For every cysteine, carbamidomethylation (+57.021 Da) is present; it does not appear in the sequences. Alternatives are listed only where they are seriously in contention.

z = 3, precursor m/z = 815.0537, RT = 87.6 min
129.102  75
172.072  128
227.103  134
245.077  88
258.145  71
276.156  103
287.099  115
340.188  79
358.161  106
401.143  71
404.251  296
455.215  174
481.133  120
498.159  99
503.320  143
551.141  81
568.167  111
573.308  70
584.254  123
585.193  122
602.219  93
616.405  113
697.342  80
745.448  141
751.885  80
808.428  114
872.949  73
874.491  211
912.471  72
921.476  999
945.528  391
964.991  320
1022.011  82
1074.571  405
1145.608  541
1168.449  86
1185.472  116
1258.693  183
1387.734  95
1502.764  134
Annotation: 276.156 [y2 +EK], 404.251 [y3 +K], 503.320 [y4 +V], 616.405 [y5 +L], 745.448 [y6 +E], 874.491 [y7 +E], 945.528 [y8 +A], 1074.571 [y9 +E], 1145.608 [y10 +A], 573.308 [y10++], 1258.693 [y11 +L], 1387.734 [y12 +E], 1502.764 [y13 +D], 751.885 [y13++], 808.428 [y14++ +L], 872.949 [y15++ +E], 921.476 [y16++ +P], 964.991 [y17++ +S], 1022.011 [y18++ +N], 172.072 [b2 +NG], 287.099 [b3 +D], 401.143 [b4 +N], 602.219 [b6 +NS], 1185.472 [b11], 129.102 [y1-H2O], 258.145 [y2-H2O], 912.471 [y16-H2O++], 498.159 [b5-NH3], 585.193 [b6-NH3], 1168.449 [b11-NH3], 227.103 [int PE], 245.077 [int DE], 340.188 [int PEL], 358.161 [int ELD], 455.215 [int PELD], 584.254 [int PELDE], 697.342 [int PELDEL]
Best candidate: NGDNNSPELDELAEAEELVKEK
Reliability: almost certain, 99%
Mods: none | Elemental formula: C101H163N27O43 | Precursor mass error: -0.2 ppm | Bonds covered: 19 of 21 | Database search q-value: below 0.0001 | From protein: GDT1 family protein (KIW84_061298, A0A9D4W3E5) | Protein positions: 279-300 | Protein's organism: Pisum sativum | Measured neutral mass: 2442.139 Da | Stretches of unproven order: N1-G2, E21-K22

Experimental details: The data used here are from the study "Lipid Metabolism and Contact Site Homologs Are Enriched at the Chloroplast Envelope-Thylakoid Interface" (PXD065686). Biological source: Lathyrus oleraceus. Recorded for this sample: material: chloroplast membrane fraction; extract: sucrose gradient membrane fraction, in-gel tryptic digest. Digested with trypsin. Acquisition was done on Orbitrap Eclipse.